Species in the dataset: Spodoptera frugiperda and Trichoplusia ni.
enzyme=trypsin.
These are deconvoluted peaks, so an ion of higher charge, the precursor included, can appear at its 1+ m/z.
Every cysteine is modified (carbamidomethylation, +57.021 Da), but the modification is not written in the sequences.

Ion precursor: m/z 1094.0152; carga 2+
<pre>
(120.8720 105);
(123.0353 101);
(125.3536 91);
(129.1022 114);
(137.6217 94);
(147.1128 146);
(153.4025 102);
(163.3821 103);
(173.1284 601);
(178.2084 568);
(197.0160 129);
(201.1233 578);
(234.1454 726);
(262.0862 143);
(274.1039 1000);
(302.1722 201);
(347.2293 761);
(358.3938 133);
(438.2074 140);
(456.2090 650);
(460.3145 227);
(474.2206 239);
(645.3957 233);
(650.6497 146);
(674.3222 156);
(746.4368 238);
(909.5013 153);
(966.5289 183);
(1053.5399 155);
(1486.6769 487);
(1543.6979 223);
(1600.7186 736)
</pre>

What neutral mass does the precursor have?
2186.016 Da, found by subtracting 1.00728 from the m/z and multiplying the difference by 2.

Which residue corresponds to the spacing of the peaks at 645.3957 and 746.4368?
Difference 101.0411, in line with threonine (T) (residue mass 101.0477).

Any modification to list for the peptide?
Yes (deamidation on N9).

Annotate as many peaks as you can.
mz,ion
147.1128,y1
234.1454,y2
347.2293,y3
460.3145,y4
645.3957,y6
746.4368,y7
909.5013,y8
966.5289,y9
1053.5399,y10
1486.6769,y14
1543.6979,y15
1600.7186,y16
201.1233,b2
302.1722,b3
474.2206,b5
129.1022,y1-H2O
456.2090,b5-H2O
173.1284,a2
262.0862,internal-TC
274.1039,internal-TGD

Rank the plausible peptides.
SLTGDLGGN(+0.98)GTCSGYTNAIISK
Match probability: 0.95

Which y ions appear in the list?
y1, y2, y3, y4, y6, y7, y8, y9, y10, y14, y15 and y16.

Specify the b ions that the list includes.
b2, b3 and b5.

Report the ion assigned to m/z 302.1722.
Peak at m/z 302.1722, assigned b3: the first 3 residues (SLT), charge 1+.

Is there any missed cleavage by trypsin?
None present.